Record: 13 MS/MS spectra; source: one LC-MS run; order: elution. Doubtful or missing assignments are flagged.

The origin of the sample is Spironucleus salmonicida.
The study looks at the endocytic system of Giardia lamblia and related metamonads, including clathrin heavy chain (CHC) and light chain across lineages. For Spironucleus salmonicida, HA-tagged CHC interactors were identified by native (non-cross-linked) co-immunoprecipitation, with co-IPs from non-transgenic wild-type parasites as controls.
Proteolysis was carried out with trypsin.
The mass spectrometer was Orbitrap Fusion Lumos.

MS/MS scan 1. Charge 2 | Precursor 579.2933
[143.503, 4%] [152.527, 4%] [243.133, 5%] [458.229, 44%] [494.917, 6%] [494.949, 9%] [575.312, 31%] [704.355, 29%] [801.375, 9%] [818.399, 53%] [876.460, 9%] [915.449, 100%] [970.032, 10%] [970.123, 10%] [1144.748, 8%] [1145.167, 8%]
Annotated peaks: 575.312 -> y5 | 704.355 -> y6 | 818.399 -> y7 | 915.449 -> y8 | 458.229 -> y8(2+) | 243.133 -> b2 | 801.375 -> y7-17
Matches:
1) IEPNESIEAR | highly likely, 90%

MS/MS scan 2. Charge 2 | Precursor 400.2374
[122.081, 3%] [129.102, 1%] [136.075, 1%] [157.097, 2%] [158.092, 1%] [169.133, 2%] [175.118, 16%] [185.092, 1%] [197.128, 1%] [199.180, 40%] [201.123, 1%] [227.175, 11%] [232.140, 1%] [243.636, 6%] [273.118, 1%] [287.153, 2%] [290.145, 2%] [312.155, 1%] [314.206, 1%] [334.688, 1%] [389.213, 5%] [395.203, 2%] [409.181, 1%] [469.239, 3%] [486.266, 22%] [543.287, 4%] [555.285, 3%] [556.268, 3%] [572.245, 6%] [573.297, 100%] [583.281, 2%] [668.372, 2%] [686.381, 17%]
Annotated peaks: 175.118 -> y1 | 290.145 -> y2 | 389.213 -> y3 | 486.266 -> y4 | 243.636 -> y4(2+) | 573.297 -> y5 | 287.153 -> y5(2+) | 686.381 -> y6 | 227.175 -> b2 | 314.206 -> b3 | 158.092 -> y1-17 | 273.118 -> y2-17 | 469.239 -> y4-17 | 555.285 -> y5-18 | 556.268 -> y5-17 | 668.372 -> y6-18 | 334.688 -> y6-18(2+) | 199.180 -> a2 | 157.097 -> internal-SP-28 | 169.133 -> internal-PV-28 | 185.092 -> internal-SP | 197.128 -> internal-PV | 201.123 -> internal-IS | 312.155 -> internal-PVD
Matches:
1) IISPVDR | almost certain, 99%

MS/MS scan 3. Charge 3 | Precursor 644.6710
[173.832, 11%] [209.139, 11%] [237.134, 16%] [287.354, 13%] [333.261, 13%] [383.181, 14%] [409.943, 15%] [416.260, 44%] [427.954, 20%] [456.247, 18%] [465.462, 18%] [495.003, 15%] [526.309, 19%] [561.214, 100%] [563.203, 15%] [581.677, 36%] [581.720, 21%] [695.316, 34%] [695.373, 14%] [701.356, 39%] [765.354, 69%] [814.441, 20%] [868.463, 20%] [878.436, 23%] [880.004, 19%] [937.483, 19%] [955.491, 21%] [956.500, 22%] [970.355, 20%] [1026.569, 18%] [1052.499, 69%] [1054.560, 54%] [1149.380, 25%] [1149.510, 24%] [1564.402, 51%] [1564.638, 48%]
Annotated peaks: 765.354 -> y6 | 383.181 -> y6(2+) | 878.436 -> y7 | 526.309 -> b4 | 868.463 -> b7 | 955.491 -> b8 | 1054.560 -> b9 | 701.356 -> y6-64 | 814.441 -> y7-64 | 937.483 -> b8-18 | 1026.569 -> a9 | 956.500 -> b8 M+1
Matches:
1) LRQQLNDSVITQQNM(ox)K | highly likely, 90%

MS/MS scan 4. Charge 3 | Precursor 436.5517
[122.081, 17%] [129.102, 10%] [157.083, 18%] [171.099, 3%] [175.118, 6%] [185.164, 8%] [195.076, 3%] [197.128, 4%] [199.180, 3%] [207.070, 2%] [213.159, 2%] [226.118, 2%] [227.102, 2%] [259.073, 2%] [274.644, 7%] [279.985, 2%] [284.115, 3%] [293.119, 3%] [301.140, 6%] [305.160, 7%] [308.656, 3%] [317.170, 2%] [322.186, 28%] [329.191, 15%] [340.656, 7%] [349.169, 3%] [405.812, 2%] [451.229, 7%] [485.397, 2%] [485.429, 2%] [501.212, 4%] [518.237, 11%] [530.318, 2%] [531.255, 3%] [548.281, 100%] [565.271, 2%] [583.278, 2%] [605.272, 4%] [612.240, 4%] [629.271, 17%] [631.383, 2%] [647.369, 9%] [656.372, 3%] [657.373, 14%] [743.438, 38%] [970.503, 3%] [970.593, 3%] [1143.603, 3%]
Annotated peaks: 175.118 -> y1 | 322.186 -> y2 | 451.229 -> y3 | 226.118 -> y3(2+) | 548.281 -> y4 | 274.644 -> y4(2+) | 305.160 -> y2-17 | 531.255 -> y4-17 | 259.073 -> b2-18 | 501.212 -> b4-18 | 583.278 -> b5-64 | 629.271 -> b5-18 | 227.102 -> internal-PE | 518.237 -> internal-M(ox)KNQ
Matches:
1) EM(ox)KNQIPEFR | highly likely, 90%

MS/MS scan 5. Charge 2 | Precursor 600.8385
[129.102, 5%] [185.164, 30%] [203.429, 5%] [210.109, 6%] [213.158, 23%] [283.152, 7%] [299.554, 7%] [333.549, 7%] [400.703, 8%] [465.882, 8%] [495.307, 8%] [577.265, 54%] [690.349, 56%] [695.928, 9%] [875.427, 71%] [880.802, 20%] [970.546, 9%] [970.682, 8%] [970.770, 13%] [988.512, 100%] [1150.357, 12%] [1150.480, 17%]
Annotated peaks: 577.265 -> y5 | 690.349 -> y6 | 875.427 -> y8 | 988.512 -> y9 | 213.158 -> b2 | 400.703 -> y7-18(2+) | 185.164 -> a2
Matches:
1) LVLGQLSSNNR | highly likely, 90%

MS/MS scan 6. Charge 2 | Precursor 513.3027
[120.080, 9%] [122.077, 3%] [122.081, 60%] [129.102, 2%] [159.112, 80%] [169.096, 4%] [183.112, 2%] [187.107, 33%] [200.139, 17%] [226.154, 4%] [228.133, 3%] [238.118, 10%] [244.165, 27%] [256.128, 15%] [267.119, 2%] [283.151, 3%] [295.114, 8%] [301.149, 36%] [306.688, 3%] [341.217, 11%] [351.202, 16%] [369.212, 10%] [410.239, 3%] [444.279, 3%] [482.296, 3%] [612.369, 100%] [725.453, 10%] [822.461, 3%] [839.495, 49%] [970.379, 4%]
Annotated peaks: 244.165 -> y2 | 444.279 -> y4 | 612.369 -> y6 | 306.688 -> y6(2+) | 725.453 -> y7 | 839.495 -> y8 | 187.107 -> b2 | 301.149 -> b3 | 129.102 -> y1-18 | 226.154 -> y2-18 | 169.096 -> b2-18 | 159.112 -> a2 | 200.139 -> internal-NL-28 | 228.133 -> internal-NL | 238.118 -> internal-PAS-18 | 256.128 -> internal-PAS | 369.212 -> internal-LPAS
Matches:
1) SVNLPASLPK | almost certain, 99%

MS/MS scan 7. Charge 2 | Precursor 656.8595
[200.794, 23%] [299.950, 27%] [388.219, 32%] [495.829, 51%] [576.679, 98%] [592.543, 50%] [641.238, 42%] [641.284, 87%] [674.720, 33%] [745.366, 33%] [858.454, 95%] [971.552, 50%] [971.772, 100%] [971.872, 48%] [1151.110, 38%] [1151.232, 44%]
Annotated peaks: 388.219 -> y4 | 745.366 -> y7 | 858.454 -> y8 | 971.552 -> y9
Matches:
1) VNQILDLESPGK | highly likely, 90%

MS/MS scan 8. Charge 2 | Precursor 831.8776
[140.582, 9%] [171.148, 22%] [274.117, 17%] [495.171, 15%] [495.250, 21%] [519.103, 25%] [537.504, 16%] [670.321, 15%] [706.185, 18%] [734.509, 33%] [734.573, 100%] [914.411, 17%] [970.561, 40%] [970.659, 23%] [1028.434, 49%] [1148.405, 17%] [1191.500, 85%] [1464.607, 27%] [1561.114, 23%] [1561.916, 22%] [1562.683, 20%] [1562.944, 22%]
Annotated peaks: 670.321 -> y6 | 1028.434 -> y9 | 1191.500 -> y10 | 1464.607 -> y12 | 171.148 -> a2
Matches:
1) VVSWYDNEMGYATK | highly likely, 90%

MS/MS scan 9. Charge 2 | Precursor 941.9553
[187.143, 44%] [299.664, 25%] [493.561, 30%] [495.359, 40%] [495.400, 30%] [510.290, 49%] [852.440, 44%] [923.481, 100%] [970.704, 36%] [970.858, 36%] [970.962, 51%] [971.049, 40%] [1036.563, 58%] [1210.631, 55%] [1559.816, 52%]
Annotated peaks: 510.290 -> y4 | 852.440 -> y7 | 923.481 -> y8 | 1036.563 -> y9 | 1210.631 -> y11 | 187.143 -> a2
Matches:
1) TLNDDNSSLADQVYSLK | highly likely, 90%

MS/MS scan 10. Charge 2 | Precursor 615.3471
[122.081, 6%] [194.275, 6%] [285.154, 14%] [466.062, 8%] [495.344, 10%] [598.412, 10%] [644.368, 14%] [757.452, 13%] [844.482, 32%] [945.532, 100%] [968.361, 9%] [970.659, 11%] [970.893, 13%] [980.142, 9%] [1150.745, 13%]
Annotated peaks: 644.368 -> y5 | 757.452 -> y6 | 844.482 -> y7 | 945.532 -> y8 | 285.154 -> b3
Matches:
1) NGITSIVLQER | highly likely, 90%

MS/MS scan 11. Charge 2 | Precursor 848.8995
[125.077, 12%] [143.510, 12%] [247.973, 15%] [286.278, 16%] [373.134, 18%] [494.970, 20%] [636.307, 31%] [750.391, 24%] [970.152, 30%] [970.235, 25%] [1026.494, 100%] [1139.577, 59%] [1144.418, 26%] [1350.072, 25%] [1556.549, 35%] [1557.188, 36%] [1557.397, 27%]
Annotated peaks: 636.307 -> y5 | 1026.494 -> y8 | 1139.577 -> y9 | 373.134 -> internal-DEQ
Matches:
1) ANDEQLNYLFEQGR | about even, 60%
2) none of these | about even, 40%

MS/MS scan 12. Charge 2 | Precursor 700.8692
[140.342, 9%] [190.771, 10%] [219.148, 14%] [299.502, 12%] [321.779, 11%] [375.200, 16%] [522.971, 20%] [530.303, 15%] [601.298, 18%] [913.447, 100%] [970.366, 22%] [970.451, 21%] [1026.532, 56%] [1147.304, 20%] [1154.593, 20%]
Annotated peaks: 530.303 -> y4 | 913.447 -> y7 | 1026.532 -> y8 | 1154.593 -> y9 | 375.200 -> b3 | 219.148 -> a2
Matches:
1) VFQLGYYNIQR | highly likely, 90%

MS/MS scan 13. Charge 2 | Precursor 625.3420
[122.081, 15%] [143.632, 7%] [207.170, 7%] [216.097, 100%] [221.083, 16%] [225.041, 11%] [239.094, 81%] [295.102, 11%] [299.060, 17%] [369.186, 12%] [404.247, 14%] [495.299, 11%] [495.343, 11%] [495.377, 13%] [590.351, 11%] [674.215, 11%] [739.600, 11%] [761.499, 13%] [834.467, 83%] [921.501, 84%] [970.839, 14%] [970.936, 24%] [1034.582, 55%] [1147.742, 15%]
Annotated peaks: 404.247 -> y4 | 590.351 -> y6 | 834.467 -> y8 | 921.501 -> y9 | 1034.582 -> y10 | 216.097 -> b2
Matches:
1) SQLSPFSVISGK | highly likely, 90%